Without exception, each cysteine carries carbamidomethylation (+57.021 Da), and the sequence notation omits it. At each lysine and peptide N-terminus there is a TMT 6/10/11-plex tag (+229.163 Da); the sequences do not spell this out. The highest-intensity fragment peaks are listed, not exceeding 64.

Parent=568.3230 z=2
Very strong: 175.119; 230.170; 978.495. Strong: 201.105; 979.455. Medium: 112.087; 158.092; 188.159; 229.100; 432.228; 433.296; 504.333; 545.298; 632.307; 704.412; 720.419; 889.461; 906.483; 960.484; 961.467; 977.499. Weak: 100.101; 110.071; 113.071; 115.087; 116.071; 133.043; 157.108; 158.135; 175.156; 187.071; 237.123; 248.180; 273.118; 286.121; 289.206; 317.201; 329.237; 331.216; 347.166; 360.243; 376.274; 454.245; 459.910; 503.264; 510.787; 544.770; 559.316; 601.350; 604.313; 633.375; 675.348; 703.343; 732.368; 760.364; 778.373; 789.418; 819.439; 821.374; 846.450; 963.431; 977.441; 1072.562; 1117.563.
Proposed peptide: SDAEAGK - almost certain
PTMs: only the fixed ones; Precursor mass error: +2.5 ppm; Matched intensity: 29%; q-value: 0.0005; Precursor neutral mass: 1134.631 Da; Stretches of unproven order: none
Fragment ions: y1 = 376.274; y2 = 433.296; y3 = 504.333; y4 = 633.375; y5 = 704.412; y6 = 819.439; b1 = 317.201; b2 = 432.228; b3 = 503.264; b4 = 632.307; b5 = 703.343; b6 = 760.364; a1 = 289.206; a4 = 604.313; a5 = 675.348; a6 = 732.368; parent-H2O^2+ = 559.316; cleaved tag = 230.170

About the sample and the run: Sample source (organism): Nematostella vectensis. The sample: material: decellularized mesoglea (extracellular matrix). Cleavage enzyme: trypsin. Analysis was carried out on Q Exactive.